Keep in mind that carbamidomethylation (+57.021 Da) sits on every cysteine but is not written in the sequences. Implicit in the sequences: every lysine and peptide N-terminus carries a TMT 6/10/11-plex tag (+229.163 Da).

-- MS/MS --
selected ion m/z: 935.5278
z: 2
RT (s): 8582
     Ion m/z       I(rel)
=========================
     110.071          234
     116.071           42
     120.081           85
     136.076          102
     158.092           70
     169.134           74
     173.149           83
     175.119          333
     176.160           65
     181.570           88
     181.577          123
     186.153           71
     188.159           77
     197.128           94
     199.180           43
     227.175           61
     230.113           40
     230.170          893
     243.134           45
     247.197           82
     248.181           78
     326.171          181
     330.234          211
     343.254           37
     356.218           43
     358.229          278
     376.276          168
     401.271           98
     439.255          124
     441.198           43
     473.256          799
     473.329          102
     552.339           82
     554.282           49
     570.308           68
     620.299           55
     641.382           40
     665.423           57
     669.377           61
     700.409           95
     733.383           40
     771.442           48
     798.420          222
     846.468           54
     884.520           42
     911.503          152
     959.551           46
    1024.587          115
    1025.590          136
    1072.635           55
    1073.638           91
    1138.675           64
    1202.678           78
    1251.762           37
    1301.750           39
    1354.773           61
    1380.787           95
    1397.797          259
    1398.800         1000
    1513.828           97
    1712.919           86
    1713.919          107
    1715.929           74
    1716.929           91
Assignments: y1-NH3 at 158.092, y1 at 175.119, cleaved tag at 230.170, int PVE at 326.171, a1 at 330.234, int ELL at 356.218, b1 at 358.229, int PVEL at 439.255, int DPVE at 441.198, b2 at 473.256, int PVELL at 552.339, b3 at 570.308, y5 at 620.299, a4 at 641.382, int PVELLL at 665.423, b4 at 669.377, y6 at 733.383, b5 at 798.420, y7 at 846.468, b6 at 911.503, y8 at 959.551, b7 at 1024.587, b7 iso1 at 1025.590, y9 at 1072.635, y12 at 1397.797
Interpretation: QDPVELLLLSTQER - very strong
Elemental formula: C79[13C]4H141N20[15N]O27
Calculated monoisotopic mass: 1869.0410 Da
Explained intensity: 52%
Source protein: Diacylglycerol lipase-alpha (Dagla, Q6WQJ1)
Location: 754-767
Taxon: Mus musculus
Observed mass: 1869.041 Da

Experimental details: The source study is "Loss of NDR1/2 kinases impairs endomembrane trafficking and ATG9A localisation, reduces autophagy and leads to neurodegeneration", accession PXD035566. The material is from Mus musculus. Experimental condition: strain: C57BL/6J background; material: hippocampus; time: postnatal day 20; extract: total proteome (phospho-enrichment flow-through), high-pH reversed-phase fraction; tmt mix: 5 control and 5 Ndr1/2 double knockout hippocampi; fraction: high-pH fraction 4. Proteins were digested with trypsin. Spectra from Orbitrap Eclipse, fragmentation method HCD.